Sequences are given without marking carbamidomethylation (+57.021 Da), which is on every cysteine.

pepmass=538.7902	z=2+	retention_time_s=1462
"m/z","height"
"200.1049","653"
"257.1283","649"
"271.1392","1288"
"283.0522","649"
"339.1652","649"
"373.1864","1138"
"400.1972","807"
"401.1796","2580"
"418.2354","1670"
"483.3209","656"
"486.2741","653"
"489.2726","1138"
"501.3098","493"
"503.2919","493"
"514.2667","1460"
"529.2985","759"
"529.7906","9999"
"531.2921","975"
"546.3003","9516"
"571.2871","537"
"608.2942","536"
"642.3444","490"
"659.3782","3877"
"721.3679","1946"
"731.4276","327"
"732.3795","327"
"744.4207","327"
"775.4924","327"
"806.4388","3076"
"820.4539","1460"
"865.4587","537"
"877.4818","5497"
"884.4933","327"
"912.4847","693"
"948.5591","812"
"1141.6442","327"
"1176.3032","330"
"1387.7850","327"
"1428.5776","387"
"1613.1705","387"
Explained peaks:
| m/z | ion |
|---|---|
| 418.2354 | y4 |
| 489.2726 | y5 |
| 546.3003 | y6 |
| 659.3782 | y7 |
| 806.4388 | y8 |
| 877.4818 | y9 |
| 200.1049 | b2 |
| 271.1392 | b3 |
| 531.2921 | b5 |
| 400.1972 | b4-18 |
| 401.1796 | b4-17 |
| 514.2667 | b5-17 |
| 571.2871 | b6-17 |
| 642.3444 | b7-17 |
| 503.2919 | a5 |
| 529.7906 | precursor-18^2+ |
Best hit: QAAFLGASVGR [very strong, 99%]
PTMs: none
Molecular formula: C47H77N15O14
Calculated monoisotopic mass: 1075.5774 Da
Intensity explained: 75%
Bond coverage: 6 of 10
Observed mass: 1075.566 Da
Order taken from the database: Q1-A2, S8-R11

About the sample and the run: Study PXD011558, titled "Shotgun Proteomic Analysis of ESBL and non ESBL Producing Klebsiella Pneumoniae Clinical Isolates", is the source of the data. organism=Klebsiella pneumoniae subsp. pneumoniae KP5-1. Enzyme: trypsin. Mass spectrometer: TripleTOF 5600.